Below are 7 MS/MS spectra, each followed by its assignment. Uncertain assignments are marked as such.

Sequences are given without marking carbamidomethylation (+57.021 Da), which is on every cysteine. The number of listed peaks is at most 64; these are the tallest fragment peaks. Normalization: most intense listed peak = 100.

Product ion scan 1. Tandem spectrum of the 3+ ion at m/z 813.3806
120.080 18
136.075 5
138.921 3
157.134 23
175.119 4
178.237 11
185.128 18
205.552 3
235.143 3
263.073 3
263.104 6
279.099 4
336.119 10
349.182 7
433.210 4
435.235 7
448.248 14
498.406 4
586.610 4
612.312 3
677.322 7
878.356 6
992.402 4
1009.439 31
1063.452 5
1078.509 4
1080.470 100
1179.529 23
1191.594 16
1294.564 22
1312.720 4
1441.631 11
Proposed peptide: unidentified
Measured neutral mass: 2437.120 Da

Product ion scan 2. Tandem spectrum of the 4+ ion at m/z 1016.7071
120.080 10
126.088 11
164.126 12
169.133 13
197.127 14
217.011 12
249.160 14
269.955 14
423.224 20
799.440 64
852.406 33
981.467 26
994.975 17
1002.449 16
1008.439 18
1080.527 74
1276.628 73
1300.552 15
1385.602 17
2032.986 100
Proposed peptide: [Gln->pyro-Glu]-QNTENTEEKNDNEDEDTPPKVEFTPVVEENSVFEK - 60%
Measured neutral mass: 4062.799 Da
Explained peaks:
120.080: Imm-F
169.133: PV-CO internal
197.127: PV internal
423.224: y3
852.406: y7
981.467: y8
1080.527: y9
1276.628: y11
1385.602: b24-H2O 2+

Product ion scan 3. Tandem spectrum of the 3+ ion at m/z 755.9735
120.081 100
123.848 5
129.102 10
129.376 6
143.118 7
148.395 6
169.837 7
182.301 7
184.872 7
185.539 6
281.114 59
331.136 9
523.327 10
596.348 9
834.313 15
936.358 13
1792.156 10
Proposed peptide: KDTDSYYQRM[Oxidation]QCDHCSR - 55%; alternatively KEEKEEEESDDDM[Oxidation]GFGLFD as its M+1 isotope - 15%
The evidence is split between these peptides.
Measured neutral mass: 2264.899 Da
Explained peaks (top candidate):
834.313: y6

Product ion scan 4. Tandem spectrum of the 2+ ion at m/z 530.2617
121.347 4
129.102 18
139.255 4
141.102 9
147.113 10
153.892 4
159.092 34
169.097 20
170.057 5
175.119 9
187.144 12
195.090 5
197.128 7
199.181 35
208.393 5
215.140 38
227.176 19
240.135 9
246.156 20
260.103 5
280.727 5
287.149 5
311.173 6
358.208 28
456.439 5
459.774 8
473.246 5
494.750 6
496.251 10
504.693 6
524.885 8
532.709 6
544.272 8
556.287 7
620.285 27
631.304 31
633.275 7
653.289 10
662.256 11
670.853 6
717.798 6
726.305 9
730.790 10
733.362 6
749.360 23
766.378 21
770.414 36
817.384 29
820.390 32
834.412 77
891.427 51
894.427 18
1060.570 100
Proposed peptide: unknown
Measured neutral mass: 1058.509 Da

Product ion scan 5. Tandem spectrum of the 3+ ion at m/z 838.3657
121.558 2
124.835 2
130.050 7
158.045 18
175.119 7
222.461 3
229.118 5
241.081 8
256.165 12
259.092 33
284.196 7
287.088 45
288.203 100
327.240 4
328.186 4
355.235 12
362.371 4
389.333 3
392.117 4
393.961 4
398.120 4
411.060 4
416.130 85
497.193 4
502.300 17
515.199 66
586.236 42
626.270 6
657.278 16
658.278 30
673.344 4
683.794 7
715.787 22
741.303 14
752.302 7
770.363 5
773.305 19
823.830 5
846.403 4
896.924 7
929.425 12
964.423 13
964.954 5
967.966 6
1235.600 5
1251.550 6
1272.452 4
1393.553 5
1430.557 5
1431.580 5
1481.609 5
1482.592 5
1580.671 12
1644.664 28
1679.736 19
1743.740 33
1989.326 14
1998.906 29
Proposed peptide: no peptide assigned
Measured neutral mass: 2512.075 Da

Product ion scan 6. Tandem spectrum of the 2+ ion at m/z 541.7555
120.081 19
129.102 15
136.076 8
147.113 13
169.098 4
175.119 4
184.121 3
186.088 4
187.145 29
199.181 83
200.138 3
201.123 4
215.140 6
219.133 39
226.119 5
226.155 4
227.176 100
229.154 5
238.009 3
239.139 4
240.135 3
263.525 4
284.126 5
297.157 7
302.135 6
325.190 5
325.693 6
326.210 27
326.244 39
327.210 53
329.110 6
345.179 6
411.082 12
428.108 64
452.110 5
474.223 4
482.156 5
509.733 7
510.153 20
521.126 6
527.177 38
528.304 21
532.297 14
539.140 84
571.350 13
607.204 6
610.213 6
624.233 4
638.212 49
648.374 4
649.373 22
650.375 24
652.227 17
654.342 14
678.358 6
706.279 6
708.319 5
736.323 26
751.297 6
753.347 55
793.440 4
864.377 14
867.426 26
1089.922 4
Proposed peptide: unassigned
Measured neutral mass: 1081.496 Da

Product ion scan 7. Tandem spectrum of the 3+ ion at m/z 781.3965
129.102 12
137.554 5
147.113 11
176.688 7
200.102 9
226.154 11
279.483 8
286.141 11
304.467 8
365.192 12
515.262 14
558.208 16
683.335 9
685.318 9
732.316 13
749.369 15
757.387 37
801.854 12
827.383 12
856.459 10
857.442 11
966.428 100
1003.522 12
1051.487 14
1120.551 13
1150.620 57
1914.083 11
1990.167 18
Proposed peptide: no reliable match
Measured neutral mass: 2341.168 Da

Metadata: Species listed for the study: Spodoptera frugiperda and Trichoplusia ni. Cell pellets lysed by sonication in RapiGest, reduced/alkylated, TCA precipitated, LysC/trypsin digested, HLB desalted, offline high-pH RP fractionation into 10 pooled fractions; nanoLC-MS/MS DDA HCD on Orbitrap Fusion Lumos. The digestion used trypsin. Multiply charged fragments may be listed at their singly charged m/z, since the data were charge-deconvoluted.